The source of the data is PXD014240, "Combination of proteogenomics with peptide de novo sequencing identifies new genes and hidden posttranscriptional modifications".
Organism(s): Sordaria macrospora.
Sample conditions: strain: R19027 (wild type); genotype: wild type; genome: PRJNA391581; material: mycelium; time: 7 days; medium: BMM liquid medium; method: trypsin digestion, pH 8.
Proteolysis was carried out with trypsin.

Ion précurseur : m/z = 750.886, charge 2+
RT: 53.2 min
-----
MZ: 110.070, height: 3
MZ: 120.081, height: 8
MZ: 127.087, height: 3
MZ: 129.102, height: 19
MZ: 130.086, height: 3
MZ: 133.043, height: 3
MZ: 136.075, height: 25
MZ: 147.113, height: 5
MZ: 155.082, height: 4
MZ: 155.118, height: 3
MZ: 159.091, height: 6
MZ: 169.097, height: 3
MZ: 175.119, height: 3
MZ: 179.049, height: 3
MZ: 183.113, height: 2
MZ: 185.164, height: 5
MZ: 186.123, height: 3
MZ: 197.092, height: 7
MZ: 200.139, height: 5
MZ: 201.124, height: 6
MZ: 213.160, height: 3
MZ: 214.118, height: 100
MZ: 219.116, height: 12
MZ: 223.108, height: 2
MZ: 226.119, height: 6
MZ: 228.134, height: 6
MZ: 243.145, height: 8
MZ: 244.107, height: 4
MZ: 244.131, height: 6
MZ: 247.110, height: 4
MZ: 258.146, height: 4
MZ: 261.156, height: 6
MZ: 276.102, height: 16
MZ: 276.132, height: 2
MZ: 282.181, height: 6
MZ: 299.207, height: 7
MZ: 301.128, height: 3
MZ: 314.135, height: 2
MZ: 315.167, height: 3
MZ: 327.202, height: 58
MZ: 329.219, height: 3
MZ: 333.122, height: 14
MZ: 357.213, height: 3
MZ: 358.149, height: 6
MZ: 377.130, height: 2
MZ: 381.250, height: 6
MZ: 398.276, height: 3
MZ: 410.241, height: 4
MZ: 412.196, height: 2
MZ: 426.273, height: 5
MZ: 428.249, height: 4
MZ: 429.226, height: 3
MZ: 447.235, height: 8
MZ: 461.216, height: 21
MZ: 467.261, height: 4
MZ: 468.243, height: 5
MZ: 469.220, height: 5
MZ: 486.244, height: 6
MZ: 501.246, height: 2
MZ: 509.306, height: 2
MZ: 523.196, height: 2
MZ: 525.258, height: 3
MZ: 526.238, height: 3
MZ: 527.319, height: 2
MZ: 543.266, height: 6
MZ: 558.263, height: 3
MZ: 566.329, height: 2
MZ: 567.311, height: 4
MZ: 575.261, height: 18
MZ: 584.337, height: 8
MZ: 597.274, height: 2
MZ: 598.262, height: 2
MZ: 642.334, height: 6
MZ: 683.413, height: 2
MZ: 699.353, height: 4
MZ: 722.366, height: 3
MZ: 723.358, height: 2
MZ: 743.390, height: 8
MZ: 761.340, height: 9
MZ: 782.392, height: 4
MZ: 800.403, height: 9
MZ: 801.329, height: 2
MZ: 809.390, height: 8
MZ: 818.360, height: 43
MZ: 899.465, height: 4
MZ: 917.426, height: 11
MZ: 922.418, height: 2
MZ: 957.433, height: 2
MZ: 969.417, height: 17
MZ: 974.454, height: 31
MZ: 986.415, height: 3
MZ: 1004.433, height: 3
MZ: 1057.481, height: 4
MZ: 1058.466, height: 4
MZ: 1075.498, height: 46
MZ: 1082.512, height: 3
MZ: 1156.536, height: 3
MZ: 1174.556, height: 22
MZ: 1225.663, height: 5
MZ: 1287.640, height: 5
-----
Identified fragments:
y1+ +C(+57.02): 179.05
y2+ +P: 276.10
y3+ +G: 333.12
y4+ +K: 461.22
y5+ +N: 575.26
y6+ +W: 761.34
y7+ +G: 818.36
y8+ +V: 917.43
y9+ +G: 974.45
y10+ +T: 1075.50
y11+ +V: 1174.56
y12+ +I: 1287.64
b2+ +VN: 214.12
b3+ +I: 327.20
b4+ +V: 426.27
b5+ +T: 527.32
b6+ +G: 584.34
b7+ +V: 683.41
b12+: 1225.66
y7-NH3+: 801.33
y9-NH3+: 957.43
y10-H2O+: 1057.48
y10-NH3+: 1058.47
b2-NH3+: 197.09
b5-H2O+: 509.31
b6-H2O+: 566.33
b6-NH3+: 567.31
a2+: 186.12
a3+: 299.21
a4+: 398.28
int(GP-CO): 127.09
int(GP): 155.08
int(VT-H2O): 183.11
int(IV-CO): 185.16
int(NI-CO): 200.14
int(VT): 201.12
int(IV): 213.16
int(NI): 228.13
int(NK): 243.15
int(GW): 244.11
int(VTG): 258.15
int(WN): 301.13
int(TGVG): 315.17
int(VTGV): 357.21
int(GWN): 358.15
int(NIVT): 428.25
int(WNK): 429.23
int(GWNK): 486.24
imm. C(cam): 133.04
imm. W: 159.09
Rank 1: VNIVTGVGWNKGPC(+57.02), confident, 99%
PTMs: carbamidomethylation on C14
Elemental formula: C66H105N19O19S
Intensity explained: 68%
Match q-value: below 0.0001
Source protein: Beta-glucosidase cel3A (SMACR_05638, A0A8S8ZIP8)
Residues: 54-67
Species: Sordaria macrospora
Peptide ends: one end was not made by the enzyme
Stretches of unproven order: V1-N2